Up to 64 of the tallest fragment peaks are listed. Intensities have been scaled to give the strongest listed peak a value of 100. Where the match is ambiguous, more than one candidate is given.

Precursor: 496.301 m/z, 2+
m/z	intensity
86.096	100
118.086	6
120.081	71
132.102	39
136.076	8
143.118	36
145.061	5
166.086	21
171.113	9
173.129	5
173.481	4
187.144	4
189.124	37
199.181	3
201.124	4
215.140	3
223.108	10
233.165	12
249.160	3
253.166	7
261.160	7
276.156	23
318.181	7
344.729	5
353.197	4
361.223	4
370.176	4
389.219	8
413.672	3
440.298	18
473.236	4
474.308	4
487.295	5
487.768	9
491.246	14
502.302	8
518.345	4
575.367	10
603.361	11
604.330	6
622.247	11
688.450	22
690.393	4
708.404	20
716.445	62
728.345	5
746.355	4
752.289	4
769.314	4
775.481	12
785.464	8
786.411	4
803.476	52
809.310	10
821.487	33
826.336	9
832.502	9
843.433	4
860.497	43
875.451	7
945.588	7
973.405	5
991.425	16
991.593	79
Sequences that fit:
1. GLIRYISGL | moderate, 70%
2. GLIRYISGI | very weak, 30%
I/L variants: identical fragment masses.
Observed mass: 990.587 Da
Ions assigned (first sequence): 132.10 is y1 +L, 189.12 is y2 +G, 276.16 is y3 +S, 708.40 is y6 +RYI, 821.49 is y7 +I, 171.11 is b2 +GL, 440.30 is b4 +IR, 603.36 is b5 +Y, 716.45 is b6 +I, 803.48 is b7 +S, 860.50 is b8 +G, 690.39 is y6-H2O, 785.46 is b7-H2O, 143.12 is a2, 575.37 is a5, 688.45 is a6, 775.48 is a7, 832.50 is a8, 487.30 is p-H2O^2, 991.59 is p, 145.06 is int SG, 173.13 is int IS-CO, 201.12 is int IS, 86.10 is imm(L/I), 136.08 is imm(Y)
Further peaks fit a co-eluting peptide: FSDTGNFGF, 2+, precursor 496.21. Ions: 166.09 is y1, 223.11 is y2, 370.18 is y3, 622.25 is b6, 769.31 is b7, 826.34 is b8

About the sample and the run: Derived from Homo sapiens. Conditions of this sample: run type: fraction series; strain: SK-N-MC expressing HLA-A*02:01; material: cells; health: Ewing sarcoma; treatment: untreated; extract: HLA class I peptides (bb7.2 immunoprecipitation); fraction: 4. Note that the peptides were measured with no protease digestion. Mass spectrometer: Orbitrap Fusion.